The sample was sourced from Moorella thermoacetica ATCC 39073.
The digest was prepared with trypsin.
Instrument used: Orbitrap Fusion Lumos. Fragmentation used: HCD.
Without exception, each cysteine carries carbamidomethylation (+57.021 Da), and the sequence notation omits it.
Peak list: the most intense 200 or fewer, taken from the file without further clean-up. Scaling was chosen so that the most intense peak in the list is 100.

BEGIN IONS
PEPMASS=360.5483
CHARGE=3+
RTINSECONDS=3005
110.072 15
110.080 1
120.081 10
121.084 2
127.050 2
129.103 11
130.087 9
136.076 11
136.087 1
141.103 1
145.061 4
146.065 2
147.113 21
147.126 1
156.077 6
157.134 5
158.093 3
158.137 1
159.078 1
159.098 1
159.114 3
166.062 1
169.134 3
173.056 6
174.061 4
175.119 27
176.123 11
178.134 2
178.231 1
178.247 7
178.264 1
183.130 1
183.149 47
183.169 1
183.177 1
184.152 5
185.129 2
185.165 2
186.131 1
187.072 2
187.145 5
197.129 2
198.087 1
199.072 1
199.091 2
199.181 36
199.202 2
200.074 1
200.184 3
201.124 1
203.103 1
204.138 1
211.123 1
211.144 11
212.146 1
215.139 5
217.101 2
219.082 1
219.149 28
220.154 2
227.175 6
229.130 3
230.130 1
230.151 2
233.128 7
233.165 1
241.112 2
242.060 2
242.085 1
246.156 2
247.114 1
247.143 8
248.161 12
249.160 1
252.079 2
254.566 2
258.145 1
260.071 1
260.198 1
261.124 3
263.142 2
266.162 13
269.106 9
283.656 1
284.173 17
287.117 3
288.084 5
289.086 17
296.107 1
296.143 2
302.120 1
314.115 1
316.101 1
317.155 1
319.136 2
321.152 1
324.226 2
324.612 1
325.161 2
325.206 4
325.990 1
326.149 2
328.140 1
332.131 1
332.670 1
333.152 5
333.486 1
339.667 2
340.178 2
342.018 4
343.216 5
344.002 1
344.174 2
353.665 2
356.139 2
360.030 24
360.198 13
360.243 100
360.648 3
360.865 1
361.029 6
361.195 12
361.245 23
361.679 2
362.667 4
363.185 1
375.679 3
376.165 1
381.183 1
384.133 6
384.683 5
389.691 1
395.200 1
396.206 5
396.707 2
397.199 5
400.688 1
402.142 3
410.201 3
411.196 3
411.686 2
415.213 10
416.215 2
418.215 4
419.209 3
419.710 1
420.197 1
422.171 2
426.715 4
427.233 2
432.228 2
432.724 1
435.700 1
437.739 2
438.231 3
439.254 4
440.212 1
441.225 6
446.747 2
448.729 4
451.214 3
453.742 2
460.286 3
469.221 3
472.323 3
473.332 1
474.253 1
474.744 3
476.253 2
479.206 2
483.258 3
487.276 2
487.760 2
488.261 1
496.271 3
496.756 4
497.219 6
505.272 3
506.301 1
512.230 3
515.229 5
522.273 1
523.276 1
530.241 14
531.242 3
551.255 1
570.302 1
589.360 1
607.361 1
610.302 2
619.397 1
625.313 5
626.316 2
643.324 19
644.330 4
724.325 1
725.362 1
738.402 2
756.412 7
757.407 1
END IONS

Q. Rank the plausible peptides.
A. IIPILDMHK, very strong

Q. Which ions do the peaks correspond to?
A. y(1) 147.113, y(2) 284.173, y(3) 415.213, y(4) 530.241, y(5) 643.324, y(6) 756.412, y(7)^2+ 427.233, b(2) 227.175, b(3) 324.226, y(1)-18 129.103, y(1)-17 130.087, y(2)-18 266.162, y(3)-18 397.199, y(4)-18 512.230, y(5)-18 625.313, y(6)-18 738.402, a(2) 199.181, int(DMH) 384.133, int(PILD) 439.254, int(LDMH) 497.219, immonium H 110.072, a(2) M+1 200.184, y(3) M+1 416.215, y(4) M+1 531.242, y(5)-18 M+1 626.316, y(5) M+1 644.330

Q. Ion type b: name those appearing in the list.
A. b2 and b3.

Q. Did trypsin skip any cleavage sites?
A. The peptide contains none.